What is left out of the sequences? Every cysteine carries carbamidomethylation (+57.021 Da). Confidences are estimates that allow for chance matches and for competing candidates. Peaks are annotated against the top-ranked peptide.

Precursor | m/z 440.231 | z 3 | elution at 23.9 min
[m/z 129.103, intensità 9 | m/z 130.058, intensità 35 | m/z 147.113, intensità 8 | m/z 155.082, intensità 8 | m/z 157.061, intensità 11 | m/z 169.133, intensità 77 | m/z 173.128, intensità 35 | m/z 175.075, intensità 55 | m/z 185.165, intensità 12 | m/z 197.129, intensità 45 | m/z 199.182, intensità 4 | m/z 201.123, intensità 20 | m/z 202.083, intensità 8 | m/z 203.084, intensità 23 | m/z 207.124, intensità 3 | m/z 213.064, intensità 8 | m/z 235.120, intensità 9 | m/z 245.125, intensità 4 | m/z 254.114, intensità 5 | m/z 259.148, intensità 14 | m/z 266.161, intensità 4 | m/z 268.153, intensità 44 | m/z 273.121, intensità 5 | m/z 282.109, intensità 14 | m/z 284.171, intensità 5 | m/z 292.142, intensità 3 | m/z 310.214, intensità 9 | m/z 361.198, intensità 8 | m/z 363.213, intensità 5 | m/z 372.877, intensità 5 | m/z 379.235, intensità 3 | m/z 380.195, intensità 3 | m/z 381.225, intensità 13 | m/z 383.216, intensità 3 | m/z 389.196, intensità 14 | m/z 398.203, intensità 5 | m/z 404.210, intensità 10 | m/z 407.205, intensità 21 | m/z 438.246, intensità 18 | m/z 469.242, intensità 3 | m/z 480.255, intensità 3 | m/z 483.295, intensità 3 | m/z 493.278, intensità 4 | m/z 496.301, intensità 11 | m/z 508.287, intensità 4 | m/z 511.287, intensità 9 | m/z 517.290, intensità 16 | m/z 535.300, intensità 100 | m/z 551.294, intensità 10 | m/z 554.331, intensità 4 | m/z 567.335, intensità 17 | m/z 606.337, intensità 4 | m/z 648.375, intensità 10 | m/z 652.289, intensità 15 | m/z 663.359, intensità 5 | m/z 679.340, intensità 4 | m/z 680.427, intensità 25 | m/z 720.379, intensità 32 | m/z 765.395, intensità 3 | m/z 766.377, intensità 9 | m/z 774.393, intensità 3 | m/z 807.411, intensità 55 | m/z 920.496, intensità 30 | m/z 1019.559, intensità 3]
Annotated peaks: y5 535.300 | y9 807.411 | y5^2 268.153 | y8 720.379 | y10 920.496 | y4 438.246 | internal PGPH 389.196 | b3-H2O 282.109 | y3 381.225 | y9^2 404.210 | y1-H2O 129.103 | internal PVL 310.214 | b9-H2O 766.377 | internal PVLSGG 511.287 | y1 147.113 | internal SGG 202.083 | y2 284.171 | internal SGGA 273.121 | y7 663.359 | y3-H2O 363.213 | y12^3 372.877 | y6 606.337 | y2-H2O 266.161 | internal GPH 292.142 | y11 1019.559
Best hit: DSPVLSGGAPGPHK
Estimated probability: 99%
PTMs: none
Cleavages seen: 12 of 13
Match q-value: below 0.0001
Source protein: cysteine synthase (BAB1_1968, Q2YLV2)
Protein's organism: Brucella abortus

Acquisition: Sample origin: Brucella abortus. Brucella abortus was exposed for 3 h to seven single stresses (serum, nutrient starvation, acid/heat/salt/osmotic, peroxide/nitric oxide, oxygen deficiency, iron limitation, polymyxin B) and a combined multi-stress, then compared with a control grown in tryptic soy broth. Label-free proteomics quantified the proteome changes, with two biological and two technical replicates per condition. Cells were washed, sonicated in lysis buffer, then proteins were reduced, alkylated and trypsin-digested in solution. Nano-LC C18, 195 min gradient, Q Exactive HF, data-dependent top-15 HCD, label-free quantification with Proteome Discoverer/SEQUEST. Conditions of this sample: strain: 104-M; material: cells. The protein sample was treated with trypsin for digestion.